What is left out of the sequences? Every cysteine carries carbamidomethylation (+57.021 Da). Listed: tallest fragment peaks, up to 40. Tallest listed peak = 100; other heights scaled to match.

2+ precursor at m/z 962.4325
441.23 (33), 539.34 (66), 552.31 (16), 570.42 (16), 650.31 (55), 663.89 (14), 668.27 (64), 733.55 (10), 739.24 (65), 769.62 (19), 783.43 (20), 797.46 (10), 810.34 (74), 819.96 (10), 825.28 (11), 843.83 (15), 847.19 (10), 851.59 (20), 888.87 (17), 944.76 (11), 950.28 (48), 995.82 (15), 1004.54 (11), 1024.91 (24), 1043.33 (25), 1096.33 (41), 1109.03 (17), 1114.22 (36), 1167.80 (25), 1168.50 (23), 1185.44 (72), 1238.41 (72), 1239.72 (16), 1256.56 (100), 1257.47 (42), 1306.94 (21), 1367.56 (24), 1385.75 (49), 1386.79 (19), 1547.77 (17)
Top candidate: ADETVAVEEVAAAEPAS[Phospho]GK
Certainty: secure, 99%
Formula: C77H127N20O35P
Theoretical neutral mass: 1922.8510 Da
Precursor error: -0.3 ppm
Explained intensity: 61%
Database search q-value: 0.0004
Residues the ladder does not order: A1-V7, E8-V10, P15-K19
Peak assignments:
441.23 33 y5-H3PO4+ or y9++
539.34 66 y5+
552.31 16 unknown
570.42 16 y6-H3PO4+
650.31 55 unknown
663.89 14 unknown
668.27 64 y6+
733.55 10 unknown
739.24 65 y7+
769.62 19 unknown
783.43 20 y9-H3PO4+
797.46 10 b8-H2O+
810.34 74 y8+
819.96 10 unknown
825.28 11 unknown
843.83 15 unknown
847.19 10 unknown
851.59 20 unknown
888.87 17 unknown
944.76 11 unknown
950.28 48 unknown
995.82 15 unknown
1004.54 11 unknown
1024.91 24 unknown
1043.33 25 b10+
1096.33 41 unknown
1109.03 17 unknown
1114.22 36 unknown
1167.80 25 unknown
1168.50 23 unknown
1185.44 72 b12+
1238.41 72 y12+
1239.72 16 y13-H3PO4+
1256.56 100 b13+
1257.47 42 b13+ isotope
1306.94 21 unknown
1367.56 24 b14-H2O+
1385.75 49 b14+
1386.79 19 b14+ isotope
1547.77 17 unknown

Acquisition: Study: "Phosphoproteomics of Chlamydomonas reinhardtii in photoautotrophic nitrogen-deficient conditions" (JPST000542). Phosphopeptide-enriched digests of Chlamydomonas cells analysed by LC-MS/MS on an LTQ Orbitrap. Sample details: organism: Chlamydomonas reinhardtii; material: cells; genotype: wild type; medium: photoautotrophic, nitrogen-deficient, air with 5% CO2. Peptides were generated by digestion with trypsin. The data come from LTQ Orbitrap. Fragment m/z values are accurate only to about 0.5.